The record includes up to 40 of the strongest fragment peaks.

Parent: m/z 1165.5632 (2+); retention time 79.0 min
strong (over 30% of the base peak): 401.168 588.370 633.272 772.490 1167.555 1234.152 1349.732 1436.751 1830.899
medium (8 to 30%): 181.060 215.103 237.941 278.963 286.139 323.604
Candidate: ADVDVSC[+57.0215]FSYEGIDAIKEALK (confidence 90%)
PTMs: carbamidomethylation on C7
Precursor mass error: -1.3 ppm
Share of listed intensity explained: 65%
Backbone bonds with an ion: 7 of 20
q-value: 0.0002
Protein match: Eukaryotic translation initiation factor 2 subunit alpha (SUI2, Q5AAU7)
Location: 186-206
Measured neutral mass: 2329.112 Da
Explained peaks: 1436.751: y13, 1830.899: y16, 401.168: b4, 1349.732: y12, 772.490: y7, 588.370: y5, 215.103: internal-DV, 286.139: b3

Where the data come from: Organism(s): Candida albicans. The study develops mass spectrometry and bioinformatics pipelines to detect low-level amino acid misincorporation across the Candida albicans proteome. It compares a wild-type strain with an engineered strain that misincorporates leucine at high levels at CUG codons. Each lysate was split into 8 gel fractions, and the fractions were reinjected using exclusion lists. Proteolysis was carried out with trypsin. The data come from Q Exactive.